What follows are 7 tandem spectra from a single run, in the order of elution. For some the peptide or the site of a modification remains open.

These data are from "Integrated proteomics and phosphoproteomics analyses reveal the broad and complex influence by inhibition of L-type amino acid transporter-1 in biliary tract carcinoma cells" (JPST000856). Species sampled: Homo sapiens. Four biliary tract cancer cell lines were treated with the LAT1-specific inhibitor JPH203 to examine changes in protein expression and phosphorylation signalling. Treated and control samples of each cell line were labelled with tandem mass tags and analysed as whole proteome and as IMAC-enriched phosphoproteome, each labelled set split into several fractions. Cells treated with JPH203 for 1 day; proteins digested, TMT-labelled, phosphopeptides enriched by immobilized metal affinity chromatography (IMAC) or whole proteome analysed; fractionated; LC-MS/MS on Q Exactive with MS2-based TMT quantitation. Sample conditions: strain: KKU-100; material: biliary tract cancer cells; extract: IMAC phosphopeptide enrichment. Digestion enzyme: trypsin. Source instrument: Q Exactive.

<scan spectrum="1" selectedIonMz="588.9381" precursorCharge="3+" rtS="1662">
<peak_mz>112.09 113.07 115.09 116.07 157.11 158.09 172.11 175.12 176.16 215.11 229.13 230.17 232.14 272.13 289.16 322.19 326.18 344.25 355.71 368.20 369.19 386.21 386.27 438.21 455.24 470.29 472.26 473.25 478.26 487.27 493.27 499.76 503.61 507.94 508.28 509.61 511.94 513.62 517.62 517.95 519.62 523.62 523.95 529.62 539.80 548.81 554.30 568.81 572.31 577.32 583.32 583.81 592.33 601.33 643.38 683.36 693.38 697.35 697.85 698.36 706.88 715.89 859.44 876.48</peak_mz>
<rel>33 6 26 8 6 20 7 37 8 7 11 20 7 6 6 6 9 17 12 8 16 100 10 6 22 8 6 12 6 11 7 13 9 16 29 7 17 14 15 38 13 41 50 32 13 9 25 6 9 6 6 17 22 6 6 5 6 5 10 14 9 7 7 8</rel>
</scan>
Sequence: [TMT6plex]-RTSS[Phospho]SERVS[Phospho]PGGR [45%]; or [TMT6plex]-RTS[Phospho]SSERVS[Phospho]PGGR [30%]; or [TMT6plex]-RT[Phospho]SSSERVS[Phospho]PGGR [15%]; or [TMT6plex]-RTSSS[Phospho]ERVS[Phospho]PGGR [5%]
The fragments leave the site open.
Fragment assignments (first sequence):
m/z 112.09: Imm-R-NH3
m/z 157.11: y1-H2O
m/z 158.09: y1-NH3
m/z 175.12: y1
m/z 215.11: y2-NH3
m/z 230.17: intact tag
m/z 232.14: y2
m/z 272.13: y3-NH3
m/z 289.16: y3
m/z 322.19: b4-H3PO4^2
m/z 355.71: y7-H3PO4^2
m/z 368.20: y4-H2O
m/z 369.19: y4-NH3
m/z 386.21: y4
m/z 386.27: b1
m/z 455.24: y5-H3PO4
m/z 470.29: b2-NH3
m/z 508.28: b7-H3PO4^2
m/z 554.30: y6-H3PO4
m/z 643.38: b4-H3PO4
m/z 859.44: b6-H3PO4

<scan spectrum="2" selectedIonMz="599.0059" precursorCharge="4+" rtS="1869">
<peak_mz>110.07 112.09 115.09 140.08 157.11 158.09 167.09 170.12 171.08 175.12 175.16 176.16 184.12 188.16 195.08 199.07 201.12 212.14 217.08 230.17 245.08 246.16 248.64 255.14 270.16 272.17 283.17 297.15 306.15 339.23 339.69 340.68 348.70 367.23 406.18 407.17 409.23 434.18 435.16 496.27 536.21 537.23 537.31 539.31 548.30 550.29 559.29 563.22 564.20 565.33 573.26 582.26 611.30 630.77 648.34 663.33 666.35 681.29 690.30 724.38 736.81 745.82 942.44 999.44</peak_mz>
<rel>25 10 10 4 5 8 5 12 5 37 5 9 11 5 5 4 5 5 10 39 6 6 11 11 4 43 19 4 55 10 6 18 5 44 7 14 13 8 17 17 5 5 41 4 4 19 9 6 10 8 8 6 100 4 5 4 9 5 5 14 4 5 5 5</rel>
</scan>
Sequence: [TMT6plex]-HEDLQT[Phospho]DESSM[Oxidation]DDRHPR [35%]; or [TMT6plex]-HEDLQTDES[Phospho]SM[Oxidation]DDRHPR [35%]; or [TMT6plex]-HEDLQTDESS[Phospho]M[Oxidation]DDRHPR [25%]
The fragments leave the site open.
Fragment assignments (first sequence):
m/z 110.07: Imm-H
m/z 112.09: Imm-R-NH3
m/z 157.11: y1-H2O
m/z 158.09: y1-NH3
m/z 175.12: y1
m/z 184.12: b1^2
m/z 199.07: int ES-H2O
m/z 217.08: int ES
m/z 230.17: intact tag
m/z 245.08: int ED
m/z 248.64: b2^2
m/z 255.14: y2-NH3
m/z 272.17: y2
m/z 283.17: y4^2
m/z 297.15: b3-H2O^2
m/z 306.15: b3^2
m/z 339.23: a1
m/z 340.68: y5^2
m/z 367.23: b1
m/z 409.23: y3
m/z 496.27: b2
m/z 548.30: y4-NH3
m/z 565.33: y4
m/z 611.30: b3
m/z 663.33: y5-NH3
m/z 724.38: b4

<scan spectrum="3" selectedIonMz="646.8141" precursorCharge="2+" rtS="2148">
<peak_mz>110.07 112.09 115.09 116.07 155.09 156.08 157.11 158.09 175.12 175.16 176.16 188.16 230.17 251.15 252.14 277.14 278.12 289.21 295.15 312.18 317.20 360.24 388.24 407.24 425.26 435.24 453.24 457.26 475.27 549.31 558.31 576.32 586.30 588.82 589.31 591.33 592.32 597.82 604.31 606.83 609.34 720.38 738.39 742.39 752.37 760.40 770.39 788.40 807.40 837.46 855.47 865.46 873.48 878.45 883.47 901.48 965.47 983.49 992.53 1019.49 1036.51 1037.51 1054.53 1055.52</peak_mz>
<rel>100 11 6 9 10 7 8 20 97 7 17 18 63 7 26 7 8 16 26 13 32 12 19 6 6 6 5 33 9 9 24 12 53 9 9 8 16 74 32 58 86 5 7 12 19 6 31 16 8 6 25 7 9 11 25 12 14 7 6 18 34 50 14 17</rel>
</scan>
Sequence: [TMT6plex]-SAS[Phospho]EPSLHR [95%]
Fragment assignments:
m/z 110.07: Imm-H
m/z 112.09: Imm-R-NH3
m/z 157.11: y1-H2O
m/z 158.09: y1-NH3
m/z 175.12: y1
m/z 230.17: intact tag
m/z 251.15: int LH
m/z 289.21: a1
m/z 295.15: y2-NH3
m/z 312.18: y2
m/z 317.20: b1
m/z 360.24: a2
m/z 388.24: b2
m/z 425.26: y3
m/z 435.24: int PSLH
m/z 457.26: b3-H3PO4
m/z 586.30: b4-H3PO4
m/z 591.33: y5-H2O
m/z 592.32: y5-NH3
m/z 597.82: prec-H3PO4^2
m/z 609.34: y5
m/z 720.38: y6-H2O
m/z 738.39: y6
m/z 770.39: b6-H3PO4
m/z 807.40: y7-H3PO4
m/z 878.45: y8-H3PO4
m/z 883.47: b7-H3PO4

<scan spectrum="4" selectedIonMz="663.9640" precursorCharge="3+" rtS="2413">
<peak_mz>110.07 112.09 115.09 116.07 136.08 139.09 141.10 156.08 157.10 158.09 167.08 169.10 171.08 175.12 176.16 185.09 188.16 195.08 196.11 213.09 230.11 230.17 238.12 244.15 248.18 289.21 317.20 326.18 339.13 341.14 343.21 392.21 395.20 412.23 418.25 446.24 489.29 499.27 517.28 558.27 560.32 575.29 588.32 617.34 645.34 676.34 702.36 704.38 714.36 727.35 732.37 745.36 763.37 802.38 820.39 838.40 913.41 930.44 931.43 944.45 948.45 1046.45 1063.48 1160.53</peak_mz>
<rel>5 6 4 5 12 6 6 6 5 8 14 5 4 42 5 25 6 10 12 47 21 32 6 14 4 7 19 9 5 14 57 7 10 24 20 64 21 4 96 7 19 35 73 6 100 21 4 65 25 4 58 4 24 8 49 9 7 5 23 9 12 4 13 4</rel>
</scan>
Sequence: [TMT6plex]-SEAAGSPDQGSTYS[Phospho]PAR [99%]
Fragment assignments:
m/z 112.09: Imm-R-NH3
m/z 136.08: Imm-Y
m/z 141.10: int PA-CO
m/z 157.10: int SP-CO
m/z 158.09: y1-NH3
m/z 167.08: int SP-H2O
m/z 169.10: int PA
m/z 175.12: y1
m/z 185.09: int SP
m/z 213.09: int PD
m/z 230.17: intact tag
m/z 289.21: a1
m/z 317.20: b1
m/z 326.18: y3-NH3
m/z 341.14: int PDQ
m/z 343.21: y3
m/z 412.23: y4-H3PO4
m/z 418.25: a2
m/z 446.24: b2
m/z 489.29: a3
m/z 499.27: b3-H2O
m/z 517.28: b3
m/z 560.32: a4
m/z 575.29: y5-H3PO4
m/z 588.32: b4
m/z 617.34: a5
m/z 645.34: b5
m/z 676.34: y6-H3PO4
m/z 704.38: a6
m/z 714.36: b6-H2O
m/z 732.37: b6
m/z 763.37: y7-H3PO4
m/z 820.39: y8-H3PO4
m/z 944.45: b8
m/z 948.45: y9-H3PO4
m/z 1063.48: y10-H3PO4
m/z 1160.53: y11-H3PO4

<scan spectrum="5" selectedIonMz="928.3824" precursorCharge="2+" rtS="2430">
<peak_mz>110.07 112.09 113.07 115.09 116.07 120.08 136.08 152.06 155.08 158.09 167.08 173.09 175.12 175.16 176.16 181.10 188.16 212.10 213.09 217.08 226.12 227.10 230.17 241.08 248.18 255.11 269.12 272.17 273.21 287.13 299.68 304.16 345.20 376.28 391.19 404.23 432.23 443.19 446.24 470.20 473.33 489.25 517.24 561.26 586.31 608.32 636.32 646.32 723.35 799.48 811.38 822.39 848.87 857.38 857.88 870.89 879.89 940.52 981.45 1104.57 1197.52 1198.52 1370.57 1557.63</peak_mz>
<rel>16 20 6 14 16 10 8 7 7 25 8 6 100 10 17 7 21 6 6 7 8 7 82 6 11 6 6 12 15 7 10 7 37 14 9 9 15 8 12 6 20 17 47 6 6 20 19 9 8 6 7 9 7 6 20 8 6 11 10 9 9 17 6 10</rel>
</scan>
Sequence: [TMT6plex]-DSGFSSGNTDTS[Phospho]SER [60%]; or [TMT6plex]-DSGFSSGNTDT[Phospho]SSER [35%]
The fragments leave the site open.
Fragment assignments (first sequence):
m/z 112.09: Imm-R-NH3
m/z 120.08: Imm-F
m/z 158.09: y1-NH3
m/z 175.12: y1
m/z 230.17: intact tag
m/z 287.13: y2-NH3
m/z 304.16: y2
m/z 345.20: b1
m/z 391.19: y3
m/z 404.23: a2
m/z 432.23: b2
m/z 489.25: b3
m/z 561.26: y5-H3PO4
m/z 608.32: a4
m/z 636.32: b4
m/z 723.35: b5
m/z 981.45: b8
m/z 1197.52: b10

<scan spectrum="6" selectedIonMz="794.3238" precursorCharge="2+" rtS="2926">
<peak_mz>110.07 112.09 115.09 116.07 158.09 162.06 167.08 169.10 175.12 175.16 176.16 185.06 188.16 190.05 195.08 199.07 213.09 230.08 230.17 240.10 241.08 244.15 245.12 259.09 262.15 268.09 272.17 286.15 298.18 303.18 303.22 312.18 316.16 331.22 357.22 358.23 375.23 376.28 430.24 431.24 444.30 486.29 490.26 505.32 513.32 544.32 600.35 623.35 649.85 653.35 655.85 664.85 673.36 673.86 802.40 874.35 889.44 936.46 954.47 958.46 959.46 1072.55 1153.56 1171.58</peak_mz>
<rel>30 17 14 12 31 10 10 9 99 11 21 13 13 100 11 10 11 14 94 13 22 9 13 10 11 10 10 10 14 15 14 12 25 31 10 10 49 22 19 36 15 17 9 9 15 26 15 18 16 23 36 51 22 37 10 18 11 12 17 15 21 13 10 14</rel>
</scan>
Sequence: [Acetyl]-M[Oxidation]DNLS[Phospho]SEEIQQR [98%]
Fragment assignments:
m/z 112.09: Imm-R-NH3
m/z 158.09: y1-NH3
m/z 162.06: a1
m/z 175.12: y1
m/z 190.05: b1
m/z 241.08: b2-CH4SO
m/z 286.15: y2-NH3
m/z 303.18: y2
m/z 431.24: y3
m/z 544.32: y4
m/z 673.36: y5
m/z 802.40: y6
m/z 889.44: y7
m/z 958.46: y8-H3PO4

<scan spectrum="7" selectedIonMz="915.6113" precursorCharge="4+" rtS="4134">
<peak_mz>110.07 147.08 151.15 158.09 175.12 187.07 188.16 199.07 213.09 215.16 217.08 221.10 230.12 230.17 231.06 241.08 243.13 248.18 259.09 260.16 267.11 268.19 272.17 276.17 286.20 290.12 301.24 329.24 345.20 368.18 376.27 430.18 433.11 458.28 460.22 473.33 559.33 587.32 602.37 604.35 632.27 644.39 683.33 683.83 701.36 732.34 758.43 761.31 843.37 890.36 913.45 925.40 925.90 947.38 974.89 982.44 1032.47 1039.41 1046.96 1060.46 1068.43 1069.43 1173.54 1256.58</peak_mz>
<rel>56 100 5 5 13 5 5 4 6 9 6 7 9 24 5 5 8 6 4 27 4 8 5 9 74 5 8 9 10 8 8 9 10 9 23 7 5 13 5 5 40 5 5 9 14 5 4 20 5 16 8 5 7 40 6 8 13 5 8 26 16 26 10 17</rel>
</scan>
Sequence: [TMT6plex]-DDGDEEGLLT[Phospho]HS[Phospho]EEELEHSQDTDADDGALQ [25%]; or [TMT6plex]-DDGDEEGLLTHS[Phospho]EEELEHS[Phospho]QDTDADDGALQ [15%]; or [TMT6plex]-DDGDEEGLLT[Phospho]HSEEELEHS[Phospho]QDTDADDGALQ [15%]; or [TMT6plex]-DDGDEEGLLTHS[Phospho]EEELEHSQDT[Phospho]DADDGALQ [10%]
The fragments leave the site open.
Fragment assignments (first sequence):
m/z 110.07: Imm-H
m/z 147.08: y1
m/z 187.07: int EG
m/z 199.07: int DT-H2O
m/z 217.08: int DT
m/z 230.17: intact tag
m/z 231.06: int DD
m/z 241.08: int EE-H2O
m/z 243.13: y2-NH3
m/z 259.09: int EE
m/z 260.16: y2
m/z 267.11: int EH
m/z 345.20: b1
m/z 460.22: b2
m/z 632.27: b4
m/z 761.31: b5
m/z 890.36: b6
m/z 947.38: b7
m/z 1032.47: a8
m/z 1060.46: b8
m/z 1173.54: b9
m/z 1256.58: b10-H3PO4